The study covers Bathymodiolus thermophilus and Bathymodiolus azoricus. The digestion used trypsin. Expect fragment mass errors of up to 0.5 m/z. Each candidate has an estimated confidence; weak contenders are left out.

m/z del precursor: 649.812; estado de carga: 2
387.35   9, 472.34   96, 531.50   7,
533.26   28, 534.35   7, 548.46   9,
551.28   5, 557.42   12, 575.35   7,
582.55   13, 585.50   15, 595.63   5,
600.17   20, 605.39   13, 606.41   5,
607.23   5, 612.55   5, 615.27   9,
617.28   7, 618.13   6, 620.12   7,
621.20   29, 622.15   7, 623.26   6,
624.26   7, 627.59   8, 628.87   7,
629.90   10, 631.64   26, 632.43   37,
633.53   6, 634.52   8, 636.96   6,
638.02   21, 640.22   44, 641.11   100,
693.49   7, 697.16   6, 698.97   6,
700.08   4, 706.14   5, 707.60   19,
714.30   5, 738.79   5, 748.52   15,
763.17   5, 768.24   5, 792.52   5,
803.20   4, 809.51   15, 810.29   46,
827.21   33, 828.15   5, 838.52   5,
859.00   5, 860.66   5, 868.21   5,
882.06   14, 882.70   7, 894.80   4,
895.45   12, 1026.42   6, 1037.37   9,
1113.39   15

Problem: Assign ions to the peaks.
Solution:
  472.34 y4
  585.50 y5 +L
  748.52 y6 +Y
  895.45 y7 +M[Oxidation]
  1026.42 y8 +M
  1113.39 y9 +S
  557.42 y9^2
  551.28 b5
  714.30 b6 +Y
  827.21 b7 +L
  1037.37 b9 +PI
  548.46 y9-18^2
  605.39 y10-18^2
  533.26 b5-18
  697.16 b6-17
  810.29 b7-17
  641.11 prec-18^2
  534.35 b5-18 M+1
  828.15 b7 M+1

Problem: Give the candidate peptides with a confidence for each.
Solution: ANSMM[Oxidation]YLPIDK
Certainty: 95%
Next best: ANSM[Oxidation]MYLPIDK 5%
The doubt is over which residue is modified.